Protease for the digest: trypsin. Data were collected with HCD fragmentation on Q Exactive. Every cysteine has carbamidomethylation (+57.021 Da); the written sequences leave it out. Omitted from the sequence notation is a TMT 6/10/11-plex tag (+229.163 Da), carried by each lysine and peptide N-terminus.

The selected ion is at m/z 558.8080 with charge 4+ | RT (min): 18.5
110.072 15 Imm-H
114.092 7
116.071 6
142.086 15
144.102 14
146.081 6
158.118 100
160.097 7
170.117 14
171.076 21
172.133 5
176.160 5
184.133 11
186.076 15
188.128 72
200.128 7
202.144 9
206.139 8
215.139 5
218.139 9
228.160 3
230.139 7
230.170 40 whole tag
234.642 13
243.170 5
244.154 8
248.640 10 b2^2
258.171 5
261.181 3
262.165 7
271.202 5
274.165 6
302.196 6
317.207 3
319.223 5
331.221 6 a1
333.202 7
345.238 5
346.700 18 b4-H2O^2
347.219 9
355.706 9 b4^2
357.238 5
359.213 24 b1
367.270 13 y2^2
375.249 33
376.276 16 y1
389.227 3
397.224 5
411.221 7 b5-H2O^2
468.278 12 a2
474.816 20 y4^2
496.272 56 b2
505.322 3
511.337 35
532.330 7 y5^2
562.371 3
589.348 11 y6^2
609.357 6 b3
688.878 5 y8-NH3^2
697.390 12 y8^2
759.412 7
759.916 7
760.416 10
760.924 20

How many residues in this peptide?
13 residues in total.

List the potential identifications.
#1 EHLTESENDNTKK (99%)

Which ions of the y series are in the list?
y1, y2, y4, y5, y6 and y8.

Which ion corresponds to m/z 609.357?
m/z 609.357 is labelled b3, which refers to the first 3 residues (EHL), charge 1+.

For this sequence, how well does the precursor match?
The theoretical m/z is 558.8073, which gives an error of +1.2 ppm.

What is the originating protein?
PDZ and LIM domain protein 5 (Pdlim5, Q8CI51), residues 293 to 305.